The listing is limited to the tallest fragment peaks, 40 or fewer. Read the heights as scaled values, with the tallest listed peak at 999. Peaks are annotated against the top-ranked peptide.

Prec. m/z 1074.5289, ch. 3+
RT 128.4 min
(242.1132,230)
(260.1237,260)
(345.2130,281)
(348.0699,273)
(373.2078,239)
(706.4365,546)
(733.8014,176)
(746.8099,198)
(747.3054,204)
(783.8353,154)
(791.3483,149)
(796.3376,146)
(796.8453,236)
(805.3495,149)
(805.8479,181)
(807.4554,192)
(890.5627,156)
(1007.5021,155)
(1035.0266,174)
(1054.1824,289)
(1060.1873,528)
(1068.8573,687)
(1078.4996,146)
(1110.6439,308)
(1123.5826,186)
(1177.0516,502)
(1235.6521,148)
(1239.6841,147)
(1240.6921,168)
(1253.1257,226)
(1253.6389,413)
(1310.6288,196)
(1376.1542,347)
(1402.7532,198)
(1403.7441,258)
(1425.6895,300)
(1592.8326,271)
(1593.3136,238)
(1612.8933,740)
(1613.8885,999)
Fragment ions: 242.1132 is b3-H2O | 260.1237 is b3 | 345.2130 is y6-NH3 2+ | 373.2078 is b4 | 706.4365 is y6 | 746.8099 is b15-H2O 2+ | 747.3054 is b15-H2O 2+ isotope | 796.3376 is b16-H2O 2+ | 796.8453 is b16-H2O 2+ isotope | 805.3495 is b16 2+ | 805.8479 is b16 2+ isotope | 890.5627 is y8 | 1068.8573 is prec-NH3 3+ | 1110.6439 is y10 | 1239.6841 is y11 | 1240.6921 is y11 isotope | 1402.7532 is y12 | 1612.8933 is y14 | 1613.8885 is y14 isotope
Possible sequences:
1. TTGIVMDSGDGVTHTVPIYEGYALPHAILR with a potassium ion in place of a proton (+37.956 Da) (unlocalised)	40%
2. none of these	60%
Precursor neutral mass: 3220.565 Da

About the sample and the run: The study covers Homo sapiens and Mus musculus. For digestion, trypsin was used. Measured on Q Exactive.